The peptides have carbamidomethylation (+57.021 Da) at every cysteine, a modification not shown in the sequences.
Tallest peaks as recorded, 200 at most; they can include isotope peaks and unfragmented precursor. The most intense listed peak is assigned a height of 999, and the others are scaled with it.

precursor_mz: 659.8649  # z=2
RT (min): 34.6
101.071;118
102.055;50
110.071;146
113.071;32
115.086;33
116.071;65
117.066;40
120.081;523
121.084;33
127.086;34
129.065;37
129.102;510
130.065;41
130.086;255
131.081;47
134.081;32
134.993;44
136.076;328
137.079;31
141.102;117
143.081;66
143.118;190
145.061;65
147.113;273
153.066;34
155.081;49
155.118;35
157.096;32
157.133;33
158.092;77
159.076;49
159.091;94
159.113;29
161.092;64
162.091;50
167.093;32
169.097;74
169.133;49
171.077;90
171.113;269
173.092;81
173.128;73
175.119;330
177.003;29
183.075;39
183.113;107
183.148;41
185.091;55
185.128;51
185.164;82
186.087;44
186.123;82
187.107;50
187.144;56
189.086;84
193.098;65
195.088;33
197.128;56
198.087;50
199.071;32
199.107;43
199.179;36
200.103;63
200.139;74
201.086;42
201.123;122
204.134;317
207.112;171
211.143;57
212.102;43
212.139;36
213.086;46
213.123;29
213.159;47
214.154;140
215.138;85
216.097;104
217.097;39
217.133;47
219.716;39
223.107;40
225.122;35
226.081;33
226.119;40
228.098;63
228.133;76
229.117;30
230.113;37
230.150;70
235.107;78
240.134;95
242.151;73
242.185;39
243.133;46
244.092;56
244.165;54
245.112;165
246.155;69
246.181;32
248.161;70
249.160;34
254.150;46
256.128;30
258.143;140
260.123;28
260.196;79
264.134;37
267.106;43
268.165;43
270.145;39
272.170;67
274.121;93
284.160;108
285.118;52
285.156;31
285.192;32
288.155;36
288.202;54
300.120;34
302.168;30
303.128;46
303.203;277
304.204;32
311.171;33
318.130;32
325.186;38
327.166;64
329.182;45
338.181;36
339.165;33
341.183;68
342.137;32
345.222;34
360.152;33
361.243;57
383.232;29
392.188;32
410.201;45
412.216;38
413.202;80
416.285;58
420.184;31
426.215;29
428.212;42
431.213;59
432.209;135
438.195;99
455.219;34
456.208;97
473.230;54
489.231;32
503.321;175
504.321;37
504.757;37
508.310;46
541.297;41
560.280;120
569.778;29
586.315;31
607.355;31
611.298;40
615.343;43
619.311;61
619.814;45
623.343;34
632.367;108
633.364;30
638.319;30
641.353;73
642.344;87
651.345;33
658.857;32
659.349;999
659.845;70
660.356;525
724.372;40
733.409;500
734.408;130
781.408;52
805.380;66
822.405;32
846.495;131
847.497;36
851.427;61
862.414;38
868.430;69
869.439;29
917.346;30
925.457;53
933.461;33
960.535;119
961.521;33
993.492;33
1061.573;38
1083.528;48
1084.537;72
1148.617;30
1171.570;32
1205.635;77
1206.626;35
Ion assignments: none
ID: no confident match

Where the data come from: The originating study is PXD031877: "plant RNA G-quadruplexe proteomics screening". The sample analysed here came from Arabidopsis thaliana. Proteomics screen to find RNA G-quadruplex (rG4) binding proteins in Arabidopsis thaliana. Biotinylated rG4 bait or single-stranded RNA (for comparison) was used to pull down proteins from seedling lysate, with two biological repeats per bait. Sample conditions: material: 7-day-old seedling lysate. Digest: trypsin. The experiment used Q Exactive HF-X as its mass spectrometer.